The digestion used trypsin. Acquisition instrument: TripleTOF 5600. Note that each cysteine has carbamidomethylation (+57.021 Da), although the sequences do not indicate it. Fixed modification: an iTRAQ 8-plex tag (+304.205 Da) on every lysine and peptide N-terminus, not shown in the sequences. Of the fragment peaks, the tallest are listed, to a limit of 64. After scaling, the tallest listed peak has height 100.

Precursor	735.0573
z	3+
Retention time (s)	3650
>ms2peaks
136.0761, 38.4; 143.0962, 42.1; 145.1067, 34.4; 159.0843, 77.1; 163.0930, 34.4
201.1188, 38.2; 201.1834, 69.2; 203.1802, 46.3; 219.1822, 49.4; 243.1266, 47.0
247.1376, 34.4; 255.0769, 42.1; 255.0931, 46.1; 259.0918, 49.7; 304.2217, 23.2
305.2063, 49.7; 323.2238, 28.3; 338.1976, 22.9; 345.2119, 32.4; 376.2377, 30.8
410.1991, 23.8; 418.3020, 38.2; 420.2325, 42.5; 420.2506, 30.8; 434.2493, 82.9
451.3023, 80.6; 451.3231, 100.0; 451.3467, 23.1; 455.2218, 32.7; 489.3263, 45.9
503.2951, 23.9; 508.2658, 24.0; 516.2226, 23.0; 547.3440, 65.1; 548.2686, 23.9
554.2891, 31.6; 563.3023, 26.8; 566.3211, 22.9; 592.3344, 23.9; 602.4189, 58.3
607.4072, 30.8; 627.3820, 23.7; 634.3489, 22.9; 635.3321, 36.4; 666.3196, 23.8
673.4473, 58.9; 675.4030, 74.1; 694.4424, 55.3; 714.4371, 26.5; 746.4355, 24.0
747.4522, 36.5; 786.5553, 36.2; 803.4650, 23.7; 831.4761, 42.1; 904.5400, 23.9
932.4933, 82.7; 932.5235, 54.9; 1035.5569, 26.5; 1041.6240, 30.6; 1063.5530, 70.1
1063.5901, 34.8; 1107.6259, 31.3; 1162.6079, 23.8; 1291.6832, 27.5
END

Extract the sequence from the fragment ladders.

Charge 3+ and m/z 735.0573 put the neutral mass of the precursor at 2202.150 Da.

The y-ion series, read from the C-terminus, with a start of 19.018 (water plus a proton):
y1 451.3231: +432.3053 = K(+304.21)
y ion 607.4072: +156.0841 = perhaps R, or G + V (order unknown)
y ion 694.4424: +87.0352 = S
Gap from the last y ion to MH+: 1508.71 = an unassigned stretch

b series read N-terminus first; origin at a proton (1.007):
b1 434.2493: +433.2420 = E with the terminal +304.21
b2 547.3440: +113.0947 = L/I
b3 675.4030: +128.0590 = Q
b4 746.4355: +71.0325 = A
b5 803.4650: +57.0295 = G
b6 932.4933: +129.0283 = E
b7 1063.5530: +131.0597 = M
b8 1162.6079: +99.0549 = V

From b 1162.6079, y 694.4424 and the neutral mass: 347.11 = an unassigned stretch

Together the steps give ELQAGEMV[347.11 Da]S[156.0841 Da]K, with each open stretch written as its mass. Mass does not tell L from I, so L stands for either.

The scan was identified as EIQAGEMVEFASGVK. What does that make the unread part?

EFA accounts for the 347.11 gap (calc. 347.148).
GV accounts for the 156.0841 gap (calc. 156.090).
Peptide mass: 2202.182 Da (calculated).

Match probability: 99%
Matched peaks:
434.2493  b1
451.3231  y1
547.3440  b2
607.4072  y3
675.4030  b3
694.4424  y4
746.4355  b4
747.4522  y5-18
803.4650  b5
932.4933  b6
1063.5530  b7
1162.6079  b8